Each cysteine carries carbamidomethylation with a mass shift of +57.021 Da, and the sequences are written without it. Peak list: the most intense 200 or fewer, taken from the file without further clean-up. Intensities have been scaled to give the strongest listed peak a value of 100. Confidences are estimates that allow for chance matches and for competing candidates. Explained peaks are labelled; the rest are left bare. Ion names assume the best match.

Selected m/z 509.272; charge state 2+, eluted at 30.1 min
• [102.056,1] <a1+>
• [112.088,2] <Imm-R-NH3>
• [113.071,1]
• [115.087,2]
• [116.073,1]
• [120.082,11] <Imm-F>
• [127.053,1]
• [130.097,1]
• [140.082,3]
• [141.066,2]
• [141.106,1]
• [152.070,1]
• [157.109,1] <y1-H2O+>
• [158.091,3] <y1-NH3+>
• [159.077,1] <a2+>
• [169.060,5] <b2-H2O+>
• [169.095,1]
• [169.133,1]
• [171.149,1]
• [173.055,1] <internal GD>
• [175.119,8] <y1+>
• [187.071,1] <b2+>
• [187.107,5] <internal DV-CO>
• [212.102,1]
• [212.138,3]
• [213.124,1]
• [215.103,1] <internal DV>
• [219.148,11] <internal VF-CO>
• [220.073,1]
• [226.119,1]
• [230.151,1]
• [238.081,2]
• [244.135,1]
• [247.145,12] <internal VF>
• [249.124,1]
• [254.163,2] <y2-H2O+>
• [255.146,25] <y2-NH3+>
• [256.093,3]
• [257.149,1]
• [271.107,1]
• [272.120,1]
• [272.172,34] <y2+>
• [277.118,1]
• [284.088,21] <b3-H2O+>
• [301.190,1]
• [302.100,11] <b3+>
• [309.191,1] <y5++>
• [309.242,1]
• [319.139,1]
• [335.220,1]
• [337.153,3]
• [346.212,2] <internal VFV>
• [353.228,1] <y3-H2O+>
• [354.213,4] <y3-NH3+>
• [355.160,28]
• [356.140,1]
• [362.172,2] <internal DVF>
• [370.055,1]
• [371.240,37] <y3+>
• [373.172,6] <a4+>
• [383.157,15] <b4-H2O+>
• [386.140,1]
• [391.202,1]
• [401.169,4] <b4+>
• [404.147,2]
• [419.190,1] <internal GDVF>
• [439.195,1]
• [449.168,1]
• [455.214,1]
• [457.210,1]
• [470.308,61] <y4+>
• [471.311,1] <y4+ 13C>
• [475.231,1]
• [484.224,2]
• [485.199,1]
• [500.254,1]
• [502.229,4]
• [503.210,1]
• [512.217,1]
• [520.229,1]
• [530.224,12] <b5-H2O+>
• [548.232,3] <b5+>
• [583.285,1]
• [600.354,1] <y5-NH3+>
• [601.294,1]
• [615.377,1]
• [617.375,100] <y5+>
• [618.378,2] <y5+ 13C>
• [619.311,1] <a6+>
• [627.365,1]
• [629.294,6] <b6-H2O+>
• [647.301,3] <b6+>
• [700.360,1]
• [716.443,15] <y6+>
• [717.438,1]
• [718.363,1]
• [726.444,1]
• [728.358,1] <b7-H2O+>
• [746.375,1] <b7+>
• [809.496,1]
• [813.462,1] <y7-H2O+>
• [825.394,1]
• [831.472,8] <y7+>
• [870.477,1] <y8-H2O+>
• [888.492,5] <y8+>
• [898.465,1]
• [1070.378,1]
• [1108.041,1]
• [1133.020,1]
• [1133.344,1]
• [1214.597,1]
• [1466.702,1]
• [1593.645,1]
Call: EGDVFVVPR
Reliability: 99%
Share of listed intensity explained: 84%
Bonds covered: 8 of 8
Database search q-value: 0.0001

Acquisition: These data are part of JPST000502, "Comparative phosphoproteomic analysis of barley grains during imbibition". Recorded for this sample: organism: Hordeum vulgare; strain: Golden Promise; material: embryo; extract: phosphopeptide enrichment (HAMMOC, titania). Proteolysis was carried out with trypsin. Spectra from TripleTOF 5600.